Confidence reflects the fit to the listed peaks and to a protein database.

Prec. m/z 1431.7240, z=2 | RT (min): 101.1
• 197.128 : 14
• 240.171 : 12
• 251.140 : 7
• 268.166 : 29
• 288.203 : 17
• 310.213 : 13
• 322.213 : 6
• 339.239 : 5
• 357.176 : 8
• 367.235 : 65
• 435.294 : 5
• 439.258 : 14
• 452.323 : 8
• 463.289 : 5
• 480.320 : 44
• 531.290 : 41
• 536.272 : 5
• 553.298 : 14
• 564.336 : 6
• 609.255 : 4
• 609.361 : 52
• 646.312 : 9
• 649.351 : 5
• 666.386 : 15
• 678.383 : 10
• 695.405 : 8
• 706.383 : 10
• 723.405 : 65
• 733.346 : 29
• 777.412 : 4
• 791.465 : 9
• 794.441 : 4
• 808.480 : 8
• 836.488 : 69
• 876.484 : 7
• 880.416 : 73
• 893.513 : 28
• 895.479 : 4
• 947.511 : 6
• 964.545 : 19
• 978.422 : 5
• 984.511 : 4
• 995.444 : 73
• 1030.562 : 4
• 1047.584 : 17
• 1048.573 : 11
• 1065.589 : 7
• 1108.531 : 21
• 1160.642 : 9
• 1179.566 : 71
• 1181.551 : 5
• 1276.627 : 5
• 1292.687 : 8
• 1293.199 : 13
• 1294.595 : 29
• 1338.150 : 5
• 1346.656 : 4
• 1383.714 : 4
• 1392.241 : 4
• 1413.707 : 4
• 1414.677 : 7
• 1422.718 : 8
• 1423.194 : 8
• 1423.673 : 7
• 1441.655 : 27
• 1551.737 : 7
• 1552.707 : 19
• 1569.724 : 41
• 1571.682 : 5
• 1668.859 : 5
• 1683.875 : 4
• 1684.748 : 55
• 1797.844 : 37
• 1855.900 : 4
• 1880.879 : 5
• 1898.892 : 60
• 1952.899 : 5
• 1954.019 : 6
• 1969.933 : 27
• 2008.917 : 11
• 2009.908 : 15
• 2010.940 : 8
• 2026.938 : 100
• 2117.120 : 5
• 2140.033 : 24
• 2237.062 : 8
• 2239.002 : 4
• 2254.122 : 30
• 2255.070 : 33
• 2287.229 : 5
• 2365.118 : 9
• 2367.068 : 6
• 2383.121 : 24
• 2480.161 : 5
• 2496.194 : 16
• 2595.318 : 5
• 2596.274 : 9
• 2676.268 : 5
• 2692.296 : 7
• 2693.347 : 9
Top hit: (cam)-IPVIENLGATLDQFDAIDFSDNEIR
Confidence in the match: highly likely, 85%
Alternative assignments: none in contention
Formula: C126H196N32O44 | Error: +8.8 ppm | Intensity explained: 82% | From protein: U2 small nuclear ribonucleoprotein A' (SNRPA1, P09661) | Protein positions: 31-55 | Order not fixed by the main ion series: N22-E23, I24-R25
Fragment annotation:
| m/z | ion |
|---|---|
| 197.128 | internal PV |
| 240.171 | a2 |
| 268.166 | b2 |
| 288.203 | y2 |
| 310.213 | internal PVI |
| 339.239 | a3 |
| 357.176 | internal IEN |
| 367.235 | b3 |
| 439.258 | internal PVIE |
| 452.323 | a4 |
| 480.320 | b4 |
| 531.290 | y4 |
| 553.298 | internal PVIEN |
| 609.361 | b5 |
| 646.312 | y5 |
| 666.386 | internal PVIENL |
| 695.405 | a6 |
| 706.383 | b6-17 |
| 723.405 | b6 |
| 733.346 | y6 |
| 836.488 | b7 |
| 876.484 | b8-17 |
| 880.416 | y7 |
| 893.513 | b8 |
| 947.511 | b9-17 |
| 964.545 | b9 |
| 978.422 | y8-17 |
| 995.444 | y8 |
| 1047.584 | b10-18 |
| 1048.573 | b10-17 |
| 1065.589 | b10 |
| 1108.531 | y9 |
| 1179.566 | y10 |
| 1294.595 | y11 |
| 1338.150 | y24-17^2+ |
| 1346.656 | y24^2+ |
| 1422.718 | prec-18^2+ |
| 1423.194 | prec-17^2+ |
| 1441.655 | y12 |
| 1552.707 | y13-17 |
| 1569.724 | y13 |
| 1683.875 | b15 |
| 1684.748 | y14 |
| 1797.844 | y15 |
| 1880.879 | y16-18 |
| 1898.892 | y16 |
| 1952.899 | y17-17 |
| 1969.933 | y17 |
| 2008.917 | y18-18 |
| 2009.908 | y18-17 |
| 2026.938 | y18 |
| 2140.033 | y19 |
| 2237.062 | y20-17 |
| 2365.118 | y21-18 |
| 2383.121 | y21 |
| 2496.194 | y22 |
| 2692.296 | y24 |

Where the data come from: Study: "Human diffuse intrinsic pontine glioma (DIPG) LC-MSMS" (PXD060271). The sample was obtained from Homo sapiens. The sample was digested using trypsin. Mass spectrometer: Q Exactive HF. Fragmentation method: HCD.